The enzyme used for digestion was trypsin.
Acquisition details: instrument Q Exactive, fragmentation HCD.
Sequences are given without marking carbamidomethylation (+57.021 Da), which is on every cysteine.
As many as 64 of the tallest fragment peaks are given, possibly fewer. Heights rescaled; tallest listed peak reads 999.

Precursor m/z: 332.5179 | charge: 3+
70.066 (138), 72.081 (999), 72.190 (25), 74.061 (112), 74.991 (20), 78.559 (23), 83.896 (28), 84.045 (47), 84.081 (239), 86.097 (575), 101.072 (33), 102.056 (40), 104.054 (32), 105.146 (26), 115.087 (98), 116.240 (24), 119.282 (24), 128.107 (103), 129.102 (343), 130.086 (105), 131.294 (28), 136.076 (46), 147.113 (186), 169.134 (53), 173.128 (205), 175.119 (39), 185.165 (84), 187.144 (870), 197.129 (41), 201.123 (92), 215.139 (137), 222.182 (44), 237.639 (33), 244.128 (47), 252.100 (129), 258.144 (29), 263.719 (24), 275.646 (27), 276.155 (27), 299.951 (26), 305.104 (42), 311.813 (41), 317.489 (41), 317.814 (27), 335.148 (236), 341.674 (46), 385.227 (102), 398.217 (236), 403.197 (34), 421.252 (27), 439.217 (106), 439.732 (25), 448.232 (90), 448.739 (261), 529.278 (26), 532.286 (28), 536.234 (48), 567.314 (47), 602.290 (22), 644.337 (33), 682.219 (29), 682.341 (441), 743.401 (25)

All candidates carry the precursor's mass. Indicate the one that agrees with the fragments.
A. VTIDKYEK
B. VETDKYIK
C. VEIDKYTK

A, VTIDKYEK.

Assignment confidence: near certain, 99%
What each peak is: 72.081: V immonium | 74.061: y1++ | 84.045: E-H2O immonium | 84.081: K-NH3 immonium | 86.097: L/I immonium | 102.056: E immonium | 129.102: y1-H2O+ | 130.086: y1-NH3+ | 136.076: Y immonium | 147.113: y1+ | 173.128: a2+ | 187.144: internal-TI-CO | 197.129: internal-TI-H2O | 201.123: b2+ | 215.139: internal-TI | 244.128: internal-DK | 258.144: y2-H2O+ | 275.646: y4-NH3++ | 276.155: y2+ | 341.674: y5++ | 398.217: y6++ | 439.217: y3+ | 439.732: y7-H2O++ | 448.739: y7++ | 536.234: internal-DKYE | 567.314: y4+ | 682.341: y5+